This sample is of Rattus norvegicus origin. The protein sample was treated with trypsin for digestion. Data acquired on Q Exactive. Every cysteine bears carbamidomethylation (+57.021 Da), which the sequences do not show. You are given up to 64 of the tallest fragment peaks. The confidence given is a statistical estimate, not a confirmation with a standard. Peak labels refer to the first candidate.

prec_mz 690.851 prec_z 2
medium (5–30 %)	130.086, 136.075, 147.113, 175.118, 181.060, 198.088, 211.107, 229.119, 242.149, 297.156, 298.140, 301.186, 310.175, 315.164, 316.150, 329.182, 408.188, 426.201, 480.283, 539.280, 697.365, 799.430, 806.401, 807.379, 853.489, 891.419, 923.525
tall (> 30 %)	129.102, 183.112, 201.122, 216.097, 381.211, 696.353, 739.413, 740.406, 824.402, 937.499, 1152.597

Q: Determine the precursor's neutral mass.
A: Neutral mass = 2 × (m/z − 1.00728) = 1379.687 Da.

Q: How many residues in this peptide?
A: It has 12 residues.

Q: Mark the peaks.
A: y(1)-H2O (129.102); y(1)-NH3 (130.086); imm Y (136.075); y(1) (147.113); int. SQ-H2O (198.088); a(2) (201.122); b(2)-H2O (211.107); int. SQ (216.097); b(2) (229.119); int. QL (242.149); int. VSQ-H2O (297.156); b(3)-H2O (298.140); y(2) (310.175); int. VSQ (315.164); b(3) (316.150); int. SQL (329.182); y(3) (381.211); b(4)-H2O (426.201); y(4) (480.283); b(5)-H2O (539.280); y(6) (696.353); y(7)-H2O (806.401); y(7)-NH3 (807.379); y(7) (824.402); y(8) (937.499); y(10) (1152.597)

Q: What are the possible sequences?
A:
  EVSQLQSEVAYK (prob. 99%)

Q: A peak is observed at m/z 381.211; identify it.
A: The peak at m/z 381.211 is y(3): the last 3 residues (AYK), charge 1+.